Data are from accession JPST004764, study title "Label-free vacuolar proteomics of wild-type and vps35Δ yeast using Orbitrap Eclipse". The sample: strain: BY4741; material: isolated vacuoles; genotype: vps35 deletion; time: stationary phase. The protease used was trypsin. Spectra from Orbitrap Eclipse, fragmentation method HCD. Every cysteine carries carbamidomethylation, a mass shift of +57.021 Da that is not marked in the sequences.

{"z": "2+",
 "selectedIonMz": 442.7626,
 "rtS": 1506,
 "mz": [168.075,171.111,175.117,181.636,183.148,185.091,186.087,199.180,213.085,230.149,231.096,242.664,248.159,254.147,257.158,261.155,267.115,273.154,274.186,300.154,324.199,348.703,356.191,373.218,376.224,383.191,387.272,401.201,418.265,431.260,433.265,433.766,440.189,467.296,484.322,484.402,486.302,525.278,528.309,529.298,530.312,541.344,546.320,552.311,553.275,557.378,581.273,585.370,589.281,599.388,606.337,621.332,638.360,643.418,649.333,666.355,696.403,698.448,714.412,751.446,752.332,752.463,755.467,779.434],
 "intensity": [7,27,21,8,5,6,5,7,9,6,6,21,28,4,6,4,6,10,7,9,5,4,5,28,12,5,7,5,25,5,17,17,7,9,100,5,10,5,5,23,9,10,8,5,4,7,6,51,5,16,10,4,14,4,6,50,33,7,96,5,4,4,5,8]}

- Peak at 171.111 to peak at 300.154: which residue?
  Gap: 129.043 | Match: glutamate (E) | Residue mass: 129.043

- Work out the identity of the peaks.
  175.12 = y1, 274.19 = y2, 387.27 = y3, 484.32 = y4, 242.66 = y4²⁺, 585.37 = y5, 714.41 = y6, 171.11 = b2, 300.15 = b3, 401.20 = b4, 257.16 = y2-NH3, 467.30 = y4-NH3, 696.40 = y6-H2O, 348.70 = y6-H2O²⁺, 383.19 = b4-H2O, 213.09 = int. ET-H2O, 231.10 = int. ET

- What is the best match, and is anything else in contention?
  1. GLETPIVR - 99%

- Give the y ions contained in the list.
  y1, y2, y3, y4, y5 and y6.

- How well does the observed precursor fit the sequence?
  theoretical_mz=442.7636; error=-2.3 ppm.